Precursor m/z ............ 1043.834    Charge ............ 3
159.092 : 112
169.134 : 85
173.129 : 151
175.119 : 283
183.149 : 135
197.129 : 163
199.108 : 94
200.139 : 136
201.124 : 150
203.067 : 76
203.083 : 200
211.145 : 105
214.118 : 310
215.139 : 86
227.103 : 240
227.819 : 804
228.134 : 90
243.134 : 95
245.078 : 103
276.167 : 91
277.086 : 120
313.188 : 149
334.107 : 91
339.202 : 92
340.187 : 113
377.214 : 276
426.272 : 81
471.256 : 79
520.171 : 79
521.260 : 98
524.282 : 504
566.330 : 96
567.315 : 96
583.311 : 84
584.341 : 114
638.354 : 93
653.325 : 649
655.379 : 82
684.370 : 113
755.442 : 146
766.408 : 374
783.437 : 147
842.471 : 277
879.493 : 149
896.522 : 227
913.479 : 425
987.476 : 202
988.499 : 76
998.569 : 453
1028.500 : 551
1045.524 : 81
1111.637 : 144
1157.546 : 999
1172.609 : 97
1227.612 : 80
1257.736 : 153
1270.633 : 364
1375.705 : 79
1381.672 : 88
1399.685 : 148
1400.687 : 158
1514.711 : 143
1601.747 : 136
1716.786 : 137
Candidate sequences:
  VNVGTLAQLIM[Oxidation]EGADSDEIEDFIEFTTR 99%
Elemental formula: C135H213N33O50S
Intensity explained: 62%
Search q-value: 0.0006
Measured neutral mass: 3128.480 Da
Peak identities: 175.119 is y1; 276.167 is y2; 377.214 is y3; 524.282 is y4; 653.325 is y5; 766.408 is y6; 913.479 is y7; 1028.500 is y8; 1157.546 is y9; 1270.633 is y10; 1399.685 is y11; 1514.711 is y12; 1601.747 is y13; 214.118 is b2; 313.188 is b3; 471.256 is b5; 584.341 is b6; 655.379 is b7; 783.437 is b8; 896.522 is b9; 1381.672 is y11-H2O; 566.330 is b6-H2O; 567.315 is b6-NH3; 638.354 is b7-NH3; 879.493 is b9-NH3; 755.442 is a8; 197.129 is internal TL-H2O; 203.067 is internal DS; 215.139 is internal TL; 243.134 is internal EI; 245.078 is internal DE; 277.086 is internal M[Oxidation]E; 334.107 is internal M[Oxidation]EG; 426.272 is internal LAQL; 1400.687 is y11 isotope

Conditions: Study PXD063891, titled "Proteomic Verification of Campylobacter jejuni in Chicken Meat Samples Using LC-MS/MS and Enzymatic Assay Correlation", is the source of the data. The sample: material: bacterial colonies isolated from retail chicken meat; medium: selective agar, microaerobic, 37 °C; extract: whole-cell lysate, in-gel trypsin digest. Proteins were proteolysed with trypsin. MS instrument: Orbitrap Exploris 240.